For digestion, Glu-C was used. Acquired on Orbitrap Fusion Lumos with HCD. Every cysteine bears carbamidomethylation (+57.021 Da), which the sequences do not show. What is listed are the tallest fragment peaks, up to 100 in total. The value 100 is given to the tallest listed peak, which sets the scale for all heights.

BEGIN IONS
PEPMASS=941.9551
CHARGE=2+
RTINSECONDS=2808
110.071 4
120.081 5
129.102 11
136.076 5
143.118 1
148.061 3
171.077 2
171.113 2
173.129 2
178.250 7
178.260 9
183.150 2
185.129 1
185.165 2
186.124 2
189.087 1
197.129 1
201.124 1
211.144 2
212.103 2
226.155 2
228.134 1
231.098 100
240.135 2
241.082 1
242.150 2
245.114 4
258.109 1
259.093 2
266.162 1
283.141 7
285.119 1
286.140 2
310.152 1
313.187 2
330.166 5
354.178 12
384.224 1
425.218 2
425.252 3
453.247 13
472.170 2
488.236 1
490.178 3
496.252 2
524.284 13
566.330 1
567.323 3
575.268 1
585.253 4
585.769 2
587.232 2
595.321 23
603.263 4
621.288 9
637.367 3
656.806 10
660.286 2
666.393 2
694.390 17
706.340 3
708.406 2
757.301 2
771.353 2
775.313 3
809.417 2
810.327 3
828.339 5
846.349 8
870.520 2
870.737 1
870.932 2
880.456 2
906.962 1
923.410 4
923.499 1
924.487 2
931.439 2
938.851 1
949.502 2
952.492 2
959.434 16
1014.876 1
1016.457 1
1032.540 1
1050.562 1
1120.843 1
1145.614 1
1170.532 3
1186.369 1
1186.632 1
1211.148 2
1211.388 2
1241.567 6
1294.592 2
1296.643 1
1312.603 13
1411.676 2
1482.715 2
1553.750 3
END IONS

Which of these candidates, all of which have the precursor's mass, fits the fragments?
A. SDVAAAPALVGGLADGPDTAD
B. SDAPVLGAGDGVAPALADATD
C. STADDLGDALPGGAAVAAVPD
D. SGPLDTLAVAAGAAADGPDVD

C (STADDLGDALPGGAAVAAVPD). The counts of b and y ions that match are 1 for A, 0 for B, 16 for C and 0 for D.

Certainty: 0.99
Peak labels:
231.10  y2+ +PD
330.17  y3+ +V
924.49  y11+
189.09  b2+ +ST
490.18  b5+ +ADD
603.26  b6+ +L
660.29  b7+ +G
775.31  b8+ +D
846.35  b9+ +A
959.43  b10+ +L
1170.53  b13+ +PGG
1241.57  b14+ +A
1312.60  b15+ +A
1411.68  b16+ +V
1482.72  b17+ +A
1553.75  b18+ +A
809.42  y10-H2O+
171.08  b2-H2O+
472.17  b5-H2O+
585.25  b6-H2O+
757.30  b8-H2O+
828.34  b9-H2O+
1294.59  b15-H2O+
575.27  a6+
931.44  a10+
143.12  int. LG-CO
171.11  int. LG
183.15  int. LP-CO
185.13  int. AL
197.13  int. VP
211.14  int. LP
212.10  int. PGG
242.15  int. AAV
283.14  int. PGGA
286.14  int. DLG
313.19  int. AAVA
354.18  int. PGGAA
453.25  int. PGGAAV